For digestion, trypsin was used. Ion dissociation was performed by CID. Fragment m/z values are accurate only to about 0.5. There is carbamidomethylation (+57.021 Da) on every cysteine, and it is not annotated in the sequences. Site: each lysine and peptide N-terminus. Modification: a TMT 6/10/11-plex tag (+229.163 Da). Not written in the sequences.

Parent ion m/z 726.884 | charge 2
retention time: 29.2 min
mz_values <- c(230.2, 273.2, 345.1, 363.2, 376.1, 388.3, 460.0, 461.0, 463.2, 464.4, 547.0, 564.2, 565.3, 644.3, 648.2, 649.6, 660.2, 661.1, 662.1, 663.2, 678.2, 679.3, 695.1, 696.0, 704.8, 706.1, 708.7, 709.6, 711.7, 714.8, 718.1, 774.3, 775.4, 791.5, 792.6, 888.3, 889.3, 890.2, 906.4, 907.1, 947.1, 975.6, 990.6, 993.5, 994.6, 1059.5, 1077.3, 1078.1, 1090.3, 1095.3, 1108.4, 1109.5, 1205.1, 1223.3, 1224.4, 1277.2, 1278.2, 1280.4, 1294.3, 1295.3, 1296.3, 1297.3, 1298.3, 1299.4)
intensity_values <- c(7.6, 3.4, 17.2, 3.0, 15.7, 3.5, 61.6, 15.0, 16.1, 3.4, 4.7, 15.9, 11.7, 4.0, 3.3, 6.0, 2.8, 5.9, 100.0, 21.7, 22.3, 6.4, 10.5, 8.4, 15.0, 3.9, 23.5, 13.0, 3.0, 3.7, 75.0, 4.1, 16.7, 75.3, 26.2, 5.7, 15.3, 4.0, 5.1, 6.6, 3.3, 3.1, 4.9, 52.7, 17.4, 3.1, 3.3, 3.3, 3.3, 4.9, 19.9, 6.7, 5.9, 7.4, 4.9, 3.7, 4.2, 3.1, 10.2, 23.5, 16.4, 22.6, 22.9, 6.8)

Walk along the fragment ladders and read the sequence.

The precursor's neutral mass is 1451.753 Da, given m/z 726.884 and charge 2+.

For the y series, read from the C-terminus and start from water plus a proton (19.018):
y1 376.1: +357.1 = K(+229.16)
y2 463.2: +87.1 = S
y3 564.2: +101.0 = T
y4 678.2: +114.0 = N
y5 791.5: +113.3 = L/I
y6 906.4: +114.9 = D
y7 993.5: +87.1 = S
y8 1108.4: +114.9 = D
The whole peptide (MH+) lies 344.4 above the last y ion, matching D with the terminal +229.16

Series: b; read from: N-terminus; start: a proton (1.007):
b1 345.1: +344.1 = D with the terminal +229.16
b2 460.0: +114.9 = D
b3 547.0: +87.0 = S
b4 662.1: +115.1 = D
b5 775.4: +113.3 = L/I
b6 889.3: +113.9 = N
b8 1077.3: +188.0 = maybe G + M, or S + T; order not shown
End of the b ladder to MH+ - H2O: 357.5 = K(+229.16)

The peptide in the match is DDSDINTSK, at 1451.751 Da by calculation. Note that the steps do not separate L from I.

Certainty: firm, 99%
Annotation: 376.1: y1 | 463.2: y2 | 564.2: y3 | 678.2: y4 | 791.5: y5 | 906.4: y6 | 993.5: y7 | 1108.4: y8 | 345.1: b1 | 460.0: b2 | 547.0: b3 | 662.1: b4 | 775.4: b5 | 889.3: b6 | 1077.3: b8 | 660.2: y4-H2O | 774.3: y5-NH3 | 888.3: y6-H2O | 1090.3: y8-H2O | 644.3: b4-H2O | 1059.5: b8-H2O | 718.1: precursor-H2O^2 | 461.0: b2 M+1 | 663.2: b4 M+1 | 679.3: y4 M+1 | 792.6: y5 M+1 | 890.2: b6 M+1 | 994.6: y7 M+1 | 1109.5: y8 M+1